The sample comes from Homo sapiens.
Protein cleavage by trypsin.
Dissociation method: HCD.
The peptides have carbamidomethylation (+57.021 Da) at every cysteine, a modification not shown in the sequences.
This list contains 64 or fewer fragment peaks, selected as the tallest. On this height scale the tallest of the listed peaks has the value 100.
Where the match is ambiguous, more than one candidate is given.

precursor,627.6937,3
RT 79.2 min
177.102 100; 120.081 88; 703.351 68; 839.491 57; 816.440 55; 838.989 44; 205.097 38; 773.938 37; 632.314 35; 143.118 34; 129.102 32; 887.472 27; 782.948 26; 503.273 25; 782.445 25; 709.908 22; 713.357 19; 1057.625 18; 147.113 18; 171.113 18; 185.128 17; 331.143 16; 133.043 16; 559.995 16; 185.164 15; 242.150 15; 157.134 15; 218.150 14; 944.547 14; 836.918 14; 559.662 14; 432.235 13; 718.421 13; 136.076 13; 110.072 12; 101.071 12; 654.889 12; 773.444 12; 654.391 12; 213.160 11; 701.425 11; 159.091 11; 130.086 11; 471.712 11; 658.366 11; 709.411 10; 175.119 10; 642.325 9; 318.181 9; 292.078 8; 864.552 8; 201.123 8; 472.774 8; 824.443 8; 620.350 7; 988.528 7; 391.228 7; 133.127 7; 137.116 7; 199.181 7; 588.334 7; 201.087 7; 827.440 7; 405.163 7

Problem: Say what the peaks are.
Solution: y1 +K at 147.113 | y2 +A at 218.150 | y5 +EQL at 588.334 | y6 +L at 701.425 | y7 +D at 816.440 | y8 +K at 944.547 | y8(2+) at 472.774 | y9 +L at 1057.625 | y11(2+) +HI at 654.391 | y12(2+) +Q at 718.421 | y13(2+) +Q at 782.445 | y14(2+) +L at 838.989 | y14(3+) at 559.662 | b2 +GF at 205.097 | b3 +L at 318.181 | b7 at 824.443 | y1-H2O at 129.102 | y1-NH3 at 130.086 | y2-NH3 at 201.123 | y12-H2O(2+) at 709.411 | y12-NH3(2+) at 709.908 | y13-H2O(2+) at 773.444 | y13-NH3(2+) at 773.938 | a2 at 177.102 | int. LA-CO at 157.134 | int. LA at 185.128 | int. LQ at 242.150 | imm. Q at 101.071 | imm. H at 110.072 | imm. F at 120.081 | y14(3+) isotope at 559.995 | y11(2+) isotope at 654.889 | y13(2+) isotope at 782.948 | y14(2+) isotope at 839.491

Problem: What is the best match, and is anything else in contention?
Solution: {"GFLQQHILKDLEQLAK": "firm, 99%"}